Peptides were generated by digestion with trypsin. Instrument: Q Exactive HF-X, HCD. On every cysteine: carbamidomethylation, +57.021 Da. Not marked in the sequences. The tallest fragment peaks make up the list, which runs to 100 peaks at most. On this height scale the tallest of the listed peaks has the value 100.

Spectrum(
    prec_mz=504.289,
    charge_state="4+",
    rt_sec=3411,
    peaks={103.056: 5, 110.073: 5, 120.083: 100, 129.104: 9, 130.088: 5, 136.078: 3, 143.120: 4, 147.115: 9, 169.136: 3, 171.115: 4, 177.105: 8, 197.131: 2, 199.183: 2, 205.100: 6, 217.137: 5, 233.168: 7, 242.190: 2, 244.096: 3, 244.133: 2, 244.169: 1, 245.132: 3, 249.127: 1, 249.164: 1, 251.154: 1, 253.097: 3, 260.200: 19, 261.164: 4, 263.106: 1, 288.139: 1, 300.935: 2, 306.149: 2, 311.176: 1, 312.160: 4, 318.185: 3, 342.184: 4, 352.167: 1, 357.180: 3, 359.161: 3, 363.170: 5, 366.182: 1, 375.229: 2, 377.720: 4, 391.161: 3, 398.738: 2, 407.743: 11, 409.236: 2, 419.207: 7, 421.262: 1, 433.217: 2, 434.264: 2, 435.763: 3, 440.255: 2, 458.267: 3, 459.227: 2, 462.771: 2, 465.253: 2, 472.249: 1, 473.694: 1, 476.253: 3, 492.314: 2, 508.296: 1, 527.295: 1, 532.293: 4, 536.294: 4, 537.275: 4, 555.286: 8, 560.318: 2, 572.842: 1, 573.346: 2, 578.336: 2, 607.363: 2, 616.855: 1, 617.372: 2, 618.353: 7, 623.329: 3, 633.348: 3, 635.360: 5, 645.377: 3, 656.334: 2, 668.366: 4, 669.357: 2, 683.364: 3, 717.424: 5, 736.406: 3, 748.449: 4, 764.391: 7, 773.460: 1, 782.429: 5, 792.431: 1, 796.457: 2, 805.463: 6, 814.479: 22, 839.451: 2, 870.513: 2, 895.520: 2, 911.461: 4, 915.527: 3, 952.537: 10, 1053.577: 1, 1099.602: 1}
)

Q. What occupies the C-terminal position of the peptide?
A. K, lysine.

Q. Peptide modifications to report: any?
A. No.

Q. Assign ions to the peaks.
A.
* 147.115 = y1
* 260.200 = y2
* 375.229 = y3
* 618.353 = y5
* 717.424 = y6
* 814.479 = y7
* 407.743 = y7++
* 915.527 = y8
* 458.267 = y8++
* 560.318 = y10++
* 616.855 = y11++
* 792.431 = y14++
* 205.100 = b2
* 318.185 = b3
* 683.364 = b6
* 342.184 = b6++
* 782.429 = b7
* 895.520 = b8
* 952.537 = b9
* 1099.602 = b10
* 129.104 = y1-H2O
* 130.088 = y1-NH3
* 242.190 = y2-H2O
* 398.738 = y7-H2O++
* 177.105 = a2
* 143.120 = internal GL-CO
* 169.136 = internal PV-CO
* 171.115 = internal GL
* 197.131 = internal PV
* 244.133 = internal DK
* 249.127 = internal FT
* 251.154 = internal IH
* 253.097 = internal HD
* 288.139 = internal GFT-H2O
* 306.149 = internal GFT
* 312.160 = internal PVD
* 352.167 = internal HDV
* 359.161 = internal DKD
* 366.182 = internal IHD
* 421.262 = internal GLIH
* 440.255 = internal PVDK
* 465.253 = internal IHDV
* 472.249 = internal DKDL
* 555.286 = internal PVDKD
* 668.366 = internal PVDKDL
* 110.073 = immonium H
* 120.083 = immonium F

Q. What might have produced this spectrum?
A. {"FGLIHDVLGFTPVDKDLK": 0.99}

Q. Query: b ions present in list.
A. b2, b3, b6, b7, b8, b9 and b10.

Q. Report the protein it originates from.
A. ABC transporter (CNY62_05450, A0A1D2KLY8, Brochothrix thermosphacta), residues 208 to 225 (shared; other genes: 1).